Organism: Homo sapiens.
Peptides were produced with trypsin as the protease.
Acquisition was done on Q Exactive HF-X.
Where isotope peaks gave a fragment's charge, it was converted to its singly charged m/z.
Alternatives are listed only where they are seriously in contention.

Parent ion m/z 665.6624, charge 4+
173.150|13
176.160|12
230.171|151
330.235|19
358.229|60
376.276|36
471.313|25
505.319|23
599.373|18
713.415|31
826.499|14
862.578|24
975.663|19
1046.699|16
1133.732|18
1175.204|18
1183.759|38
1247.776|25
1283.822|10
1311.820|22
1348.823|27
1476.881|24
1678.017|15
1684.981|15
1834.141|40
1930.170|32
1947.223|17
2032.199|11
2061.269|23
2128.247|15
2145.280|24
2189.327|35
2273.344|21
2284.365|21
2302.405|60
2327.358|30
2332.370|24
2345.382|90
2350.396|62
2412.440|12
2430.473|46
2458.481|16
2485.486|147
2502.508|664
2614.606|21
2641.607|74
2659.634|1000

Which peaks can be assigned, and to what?
376.276 [y1 +K(tmt)] | 505.319 [y2 +E] | 862.578 [y3 +K(tmt)] | 975.663 [y4 +L] | 1046.699 [y5 +A] | 1133.732 [y6 +S] | 1247.776 [y7 +N] | 1348.823 [y8 +T] | 1476.881 [y9 +Q] | 1834.141 [y10 +K(tmt)] | 1947.223 [y11 +I] | 2061.269 [y12 +N] | 2189.327 [y13 +Q] | 2302.405 [y14 +I] | 358.229 [b1 +(tmt)-Q] | 471.313 [b2 +I] | 599.373 [b3 +Q] | 713.415 [b4 +N] | 826.499 [b5 +I] | 1183.759 [b6 +K(tmt)] | 1311.820 [b7 +Q] | 1684.981 [b11] | 2284.365 [b14 +LK(tmt)E] | 330.235 [a1] | 1283.822 [a7] | 2659.634 [prec] | 230.171 [tag ion]

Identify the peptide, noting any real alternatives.
- (tmt)-QIQNIK(tmt)QTNSALK(tmt)EK(tmt) | 99%

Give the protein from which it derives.
REST corepressor 1 (RCOR1, Q9UKL0), residues 351 to 365.

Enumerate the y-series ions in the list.
y1, y2, y3, y4, y5, y6, y7, y8, y9, y10, y11, y12, y13 and y14.